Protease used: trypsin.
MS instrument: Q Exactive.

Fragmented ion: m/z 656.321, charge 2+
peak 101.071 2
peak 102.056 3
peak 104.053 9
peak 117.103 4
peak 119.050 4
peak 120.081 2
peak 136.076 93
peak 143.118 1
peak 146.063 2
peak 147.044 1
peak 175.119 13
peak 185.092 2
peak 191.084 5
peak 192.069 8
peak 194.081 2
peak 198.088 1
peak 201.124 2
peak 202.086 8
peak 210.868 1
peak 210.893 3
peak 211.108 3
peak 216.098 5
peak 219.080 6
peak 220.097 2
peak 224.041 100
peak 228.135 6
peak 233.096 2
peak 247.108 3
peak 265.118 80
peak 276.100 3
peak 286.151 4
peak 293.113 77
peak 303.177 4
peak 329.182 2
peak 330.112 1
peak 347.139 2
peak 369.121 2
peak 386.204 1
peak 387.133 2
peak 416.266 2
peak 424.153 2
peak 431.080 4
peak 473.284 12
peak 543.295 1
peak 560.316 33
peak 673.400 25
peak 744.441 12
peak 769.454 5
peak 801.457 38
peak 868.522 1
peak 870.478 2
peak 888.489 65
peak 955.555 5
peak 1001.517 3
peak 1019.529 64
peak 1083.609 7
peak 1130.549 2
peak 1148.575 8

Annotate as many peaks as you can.
* 101.071 = imm Q
* 102.056 = imm E
* 104.053 = imm M
* 136.076 = imm Y
* 175.119 = y1
* 191.084 = MS-CO internal
* 198.088 = SGA-H2O internal
* 201.124 = LS internal
* 216.098 = SGA internal
* 219.080 = MS internal
* 265.118 = a2
* 276.100 = MSG internal
* 286.151 = y2-NH3
* 293.113 = b2
* 303.177 = y2
* 329.182 = SGAL internal
* 347.139 = MSGA internal
* 386.204 = SGLQ internal
* 416.266 = y3
* 424.153 = b3
* 473.284 = y4
* 560.316 = y5
* 673.400 = y6
* 744.441 = y7
* 801.457 = y8
* 870.478 = y9-H2O
* 888.489 = y9
* 1001.517 = y10-H2O
* 1019.529 = y10
* 1148.575 = y11

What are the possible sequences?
{"YEMSGALSGLQR": "99%"}

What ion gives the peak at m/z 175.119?
The peak at m/z 175.119 is the ion y1, which here means the last residue (R), charge 1+.